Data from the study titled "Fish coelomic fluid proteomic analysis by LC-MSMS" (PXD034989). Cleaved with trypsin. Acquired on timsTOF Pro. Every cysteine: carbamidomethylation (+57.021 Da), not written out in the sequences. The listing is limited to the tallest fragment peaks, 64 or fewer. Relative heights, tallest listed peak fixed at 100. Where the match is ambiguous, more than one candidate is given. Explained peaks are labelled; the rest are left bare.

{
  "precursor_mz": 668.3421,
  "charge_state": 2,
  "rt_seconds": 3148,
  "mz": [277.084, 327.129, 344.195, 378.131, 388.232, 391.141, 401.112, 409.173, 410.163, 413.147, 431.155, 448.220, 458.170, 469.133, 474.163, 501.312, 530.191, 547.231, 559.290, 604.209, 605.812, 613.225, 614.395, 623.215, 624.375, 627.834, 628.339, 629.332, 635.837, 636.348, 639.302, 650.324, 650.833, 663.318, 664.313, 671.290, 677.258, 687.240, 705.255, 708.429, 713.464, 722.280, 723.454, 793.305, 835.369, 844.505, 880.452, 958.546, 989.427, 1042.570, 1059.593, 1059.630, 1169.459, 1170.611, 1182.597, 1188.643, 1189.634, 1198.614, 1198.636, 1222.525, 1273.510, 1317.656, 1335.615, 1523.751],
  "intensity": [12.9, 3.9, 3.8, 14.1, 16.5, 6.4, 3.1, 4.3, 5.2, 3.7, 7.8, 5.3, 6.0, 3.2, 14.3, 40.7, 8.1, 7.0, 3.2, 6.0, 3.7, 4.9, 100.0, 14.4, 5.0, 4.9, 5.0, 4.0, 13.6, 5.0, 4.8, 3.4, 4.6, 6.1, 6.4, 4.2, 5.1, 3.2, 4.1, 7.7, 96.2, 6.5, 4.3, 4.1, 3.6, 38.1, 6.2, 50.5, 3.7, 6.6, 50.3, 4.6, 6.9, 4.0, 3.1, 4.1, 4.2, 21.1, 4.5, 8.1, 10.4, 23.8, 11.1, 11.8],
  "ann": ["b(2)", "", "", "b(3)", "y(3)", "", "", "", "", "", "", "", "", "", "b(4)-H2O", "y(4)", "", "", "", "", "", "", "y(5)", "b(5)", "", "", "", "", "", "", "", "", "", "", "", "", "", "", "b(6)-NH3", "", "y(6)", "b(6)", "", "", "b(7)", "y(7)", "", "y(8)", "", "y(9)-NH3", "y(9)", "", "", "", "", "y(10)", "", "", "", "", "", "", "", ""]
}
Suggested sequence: M[+15.9949]ETNMVIINVR
P(correct): 99%
Mods: oxidation on M1; Calculated mass: 1334.6686 Da; Precursor error: +0.8 ppm; Cleavages seen: 8 of 10; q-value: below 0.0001; Observed mass: 1334.670 Da; Residues whose order the peaks leave open: N9-R11